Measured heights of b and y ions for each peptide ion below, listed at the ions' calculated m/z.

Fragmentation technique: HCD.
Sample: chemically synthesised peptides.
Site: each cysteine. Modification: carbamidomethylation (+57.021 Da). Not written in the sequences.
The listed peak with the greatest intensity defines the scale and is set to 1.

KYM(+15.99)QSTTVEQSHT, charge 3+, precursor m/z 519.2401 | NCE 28
* 120.066 0.020 [y1]
* 236.611 0.020 [y4++]
* 257.124 0.170 [y2]
* 292.166 0.020 [b2]
* 301.132 0.040 [y5++]
* 327.649 0.060 [b5++]
* 344.156 0.210 [y3]
* 350.667 0.140 [y6++]
* 401.190 0.060 [y7++]
* 428.697 0.020 [b7++]
* 439.201 0.050 [b3]
* 451.714 0.010 [y8++]
* 472.215 0.270 [y4]
* 495.230 0.020 [y9++]
* 567.260 0.140 [b4]
* 601.258 1.000 [y5]
* 654.292 0.090 [b5]
* 700.326 0.440 [y6]
* 755.339 0.130 [b6]
* 801.374 0.300 [y7]
* 856.387 0.280 [b7]
* 902.421 0.040 [y8]
* 955.455 0.060 [b8]

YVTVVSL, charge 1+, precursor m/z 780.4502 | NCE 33
* 219.134 0.200 [y2]
* 263.139 0.688 [b2]
* 318.202 0.125 [y3]
* 364.187 1.000 [b3]
* 463.255 0.488 [b4]
* 562.324 0.088 [b5]

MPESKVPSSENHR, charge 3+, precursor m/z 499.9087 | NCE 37
* 175.119 0.100 [y1]
* 229.101 0.020 [b2]
* 312.178 0.040 [y2]
* 321.651 0.020 [y5++]
* 358.143 0.030 [b3]
* 365.167 0.010 [y6++]
* 413.694 0.180 [y7++]
* 426.221 0.150 [y3]
* 463.228 0.020 [y8++]
* 555.263 0.050 [y4]
* 570.791 0.030 [y10++]
* 573.270 0.020 [b5]
* 635.313 0.020 [y11++]
* 642.295 0.140 [y5]
* 672.339 0.010 [b6]
* 683.839 0.030 [y12++]
* 729.327 0.180 [y6]
* 826.380 1.000 [y7]
* 925.449 0.120 [y8]
* 1053.544 0.020 [y9]
* 1140.576 0.040 [y10]

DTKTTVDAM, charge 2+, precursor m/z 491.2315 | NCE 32
* 150.058 1.000 [y1]
* 217.082 0.070 [b2]
* 221.095 0.250 [y2]
* 336.122 0.020 [y3]
* 345.177 0.050 [b3]
* 381.187 0.030 [b7++]
* 446.225 0.080 [b4]
* 547.272 0.100 [b5]
* 646.341 0.110 [b6]
* 761.368 0.280 [b7]
* 765.381 0.050 [y7]
* 832.405 0.040 [b8]

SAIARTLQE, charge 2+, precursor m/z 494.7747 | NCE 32
* 148.060 0.180 [y1]
* 159.076 0.330 [b2]
* 272.160 0.090 [b3]
* 276.119 0.060 [y2]
* 499.299 0.110 [b5]
* 600.346 0.160 [b6]
* 646.352 0.190 [y5]
* 713.430 0.370 [b7]
* 717.389 1.000 [y6]
* 830.473 0.780 [y7]
* 841.489 0.230 [b8]

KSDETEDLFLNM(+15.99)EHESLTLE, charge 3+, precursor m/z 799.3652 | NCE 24
* 148.060 1.000 [y1]
* 261.145 0.896 [y2]
* 362.192 0.172 [y3]
* 533.240 0.069 [b9++]
* 589.782 0.034 [b10++]
* 720.322 0.069 [b12++]
* 805.321 0.103 [b7]
* 917.894 0.069 [b15++]
* 918.405 0.276 [b8]
* 961.410 0.207 [b16++]
* 1017.952 0.483 [b17++]
* 1065.474 0.138 [b9]
* 1068.475 0.931 [b18++]
* 1125.018 0.448 [b19++]
* 1178.558 0.034 [b10]
* 1218.531 0.034 [y10]

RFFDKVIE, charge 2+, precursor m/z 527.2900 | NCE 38
* 148.060 0.180 [y1]
* 261.145 0.260 [y2]
* 304.177 0.060 [b2]
* 347.687 0.020 [b5++]
* 397.221 0.300 [b6++]
* 451.245 0.150 [b3]
* 453.763 0.040 [b7++]
* 566.272 1.000 [b4]
* 694.367 0.940 [b5]
* 793.436 0.280 [b6]

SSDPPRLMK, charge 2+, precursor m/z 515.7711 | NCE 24
* 147.113 0.040 [y1]
* 175.071 0.030 [b2]
* 290.098 0.060 [b3]
* 371.226 1.000 [y6++]
* 428.739 0.050 [y7++]
* 472.255 0.030 [y8++]
* 644.391 0.030 [y5]
* 741.444 0.180 [y6]
* 856.471 0.030 [y7]
* 884.429 0.040 [b8]

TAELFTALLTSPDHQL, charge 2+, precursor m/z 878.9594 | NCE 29
* 173.092 0.500 [b2]
* 260.160 0.040 [y2]
* 302.135 1.000 [b3]
* 397.219 0.390 [y3]
* 415.219 0.400 [b4]
* 512.246 0.050 [y4]
* 562.287 0.150 [b5]
* 609.299 0.760 [y5]
* 663.335 0.080 [b6]
* 696.331 0.670 [y6]
* 728.396 0.020 [y13++]
* 734.372 0.120 [b7]
* 797.379 0.620 [y7]
* 847.456 0.130 [b8]
* 910.463 0.510 [y8]
* 960.540 0.050 [b9]
* 1023.547 0.370 [y9]
* 1061.588 0.020 [b10]
* 1094.584 0.300 [y10]
* 1195.632 0.420 [y11]
* 1342.700 0.290 [y12]
* 1455.784 0.070 [y13]
* 1584.827 0.020 [y14]

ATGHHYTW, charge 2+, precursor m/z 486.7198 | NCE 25
* 173.092 0.260 [b2]
* 205.097 1.000 [y1]
* 306.145 0.620 [y2]
* 334.151 0.130 [b6++]
* 367.172 0.090 [b4]
* 372.167 0.030 [y5++]
* 384.675 0.780 [b7++]
* 400.677 0.240 [y6++]
* 451.201 0.510 [y7++]
* 469.208 0.190 [y3]
* 504.231 0.270 [b5]
* 606.267 0.120 [y4]
* 667.295 0.500 [b6]
* 743.326 0.060 [y5]
* 768.342 0.820 [b7]
* 800.347 0.440 [y6]
* 901.395 0.070 [y7]

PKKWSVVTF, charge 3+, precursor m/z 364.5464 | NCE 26
* 166.086 1.000 [y1]
* 226.155 0.040 [b2]
* 267.134 0.120 [y2]
* 354.250 0.020 [b3]
* 363.719 0.170 [b6++]
* 413.253 0.530 [b7++]
* 463.777 0.460 [b8++]
* 540.329 0.020 [b4]
* 627.361 0.030 [b5]
* 726.430 0.150 [b6]
* 825.498 0.050 [b7]

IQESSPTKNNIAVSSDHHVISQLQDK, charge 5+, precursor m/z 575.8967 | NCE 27
* 147.113 0.040 [y1]
* 242.150 0.200 [b2]
* 262.140 0.050 [y2]
* 371.193 0.050 [b3]
* 390.198 0.060 [y3]
* 458.225 0.030 [b4]
* 493.251 0.050 [b9++]
* 498.583 0.060 [y13+++]
* 503.282 0.080 [y4]
* 531.606 0.070 [y14+++]
* 534.296 0.040 [y9++]
* 545.257 0.060 [b5]
* 550.273 0.850 [b10++]
* 555.285 0.080 [y15+++]
* 602.825 0.170 [y10++]
* 606.815 0.140 [b11++]
* 631.341 0.040 [y5]
* 642.333 0.100 [b12++]
* 649.317 0.030 [b18+++]
* 660.339 0.030 [y11++]
* 669.008 0.020 [y18+++]
* 682.340 0.060 [b19+++]
* 691.867 0.030 [b13++]
* 703.855 0.140 [y12++]
* 711.706 0.020 [y19+++]
* 718.373 0.220 [y6]
* 743.357 0.020 [b7]
* 747.371 1.000 [y13++]
* 777.740 0.040 [y21+++]
* 778.899 0.030 [b15++]
* 796.905 0.860 [y14++]
* 806.751 0.010 [y22+++]
* 831.457 0.110 [y7]
* 832.424 0.660 [y15++]
* 835.761 0.020 [y23+++]
* 888.966 0.020 [y16++]
* 930.525 0.080 [y8]
* 985.495 0.020 [b9]
* 1067.584 0.050 [y9]
* 1099.538 0.070 [b10]

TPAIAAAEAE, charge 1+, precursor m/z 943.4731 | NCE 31
* 199.108 0.240 [b2]
* 219.098 0.070 [y2]
* 270.145 1.000 [b3]
* 348.140 0.040 [y3]
* 383.229 0.700 [b4]
* 454.266 0.740 [b5]
* 525.303 0.640 [b6]
* 561.251 0.050 [y6]
* 596.340 0.360 [b7]
* 674.336 0.040 [y7]
* 725.383 0.370 [b8]
* 796.420 0.120 [b9]

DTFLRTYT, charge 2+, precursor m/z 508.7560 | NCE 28
* 120.066 0.300 [y1]
* 217.082 0.350 [b2]
* 283.129 0.060 [y2]
* 364.150 0.070 [b3]
* 367.695 0.020 [b6++]
* 400.719 0.190 [y6++]
* 449.227 0.010 [b7++]
* 451.243 0.020 [y7++]
* 540.278 0.370 [y4]
* 633.336 0.100 [b5]
* 653.362 0.730 [y5]
* 734.383 0.190 [b6]
* 800.430 1.000 [y6]
* 897.446 0.230 [b7]